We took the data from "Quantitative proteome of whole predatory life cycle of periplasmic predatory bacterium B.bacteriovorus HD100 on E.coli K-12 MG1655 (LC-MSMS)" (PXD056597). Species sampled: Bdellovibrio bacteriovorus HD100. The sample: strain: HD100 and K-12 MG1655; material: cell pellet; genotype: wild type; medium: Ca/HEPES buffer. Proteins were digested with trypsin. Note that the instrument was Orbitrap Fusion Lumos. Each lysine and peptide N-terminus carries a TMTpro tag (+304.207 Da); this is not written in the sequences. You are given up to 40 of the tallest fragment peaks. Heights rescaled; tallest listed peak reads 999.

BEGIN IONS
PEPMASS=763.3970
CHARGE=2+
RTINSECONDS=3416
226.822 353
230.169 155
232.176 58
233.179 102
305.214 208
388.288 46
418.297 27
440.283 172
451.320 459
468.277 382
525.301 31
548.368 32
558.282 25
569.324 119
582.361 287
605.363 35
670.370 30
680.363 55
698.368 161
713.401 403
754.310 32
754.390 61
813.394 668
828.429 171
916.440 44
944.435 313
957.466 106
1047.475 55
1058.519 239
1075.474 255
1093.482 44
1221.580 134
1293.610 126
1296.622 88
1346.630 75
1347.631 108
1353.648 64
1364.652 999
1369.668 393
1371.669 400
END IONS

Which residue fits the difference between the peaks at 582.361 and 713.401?
The peaks are 131.040 apart, matching methionine (M) with residue mass 131.040.

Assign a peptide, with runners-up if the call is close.
YTEDMMK
How sure: 0.99
Other contenders: none found

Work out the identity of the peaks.
tag ion (305.21) | a1 (440.28) | y1 (451.32) | b1 (468.28) | b2 (569.32) | y2 (582.36) | a3 (670.37) | b3-H2O (680.36) | b3 (698.37) | y3 (713.40) | parent-H2O 2+ (754.39) | b4 (813.39) | y4 (828.43) | a5 (916.44) | b5 (944.44) | y5 (957.47) | a6 (1047.48) | y6 (1058.52) | b6 (1075.47)

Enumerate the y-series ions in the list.
y1, y2, y3, y4, y5 and y6.

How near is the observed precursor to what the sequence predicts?
Calc. m/z 763.3979, error -1.2 ppm.

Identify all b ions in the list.
b1, b2, b3, b4, b5 and b6.

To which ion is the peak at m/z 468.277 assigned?
At m/z 468.277 the ion is b1, which denotes the first residue (Y), charge 1+.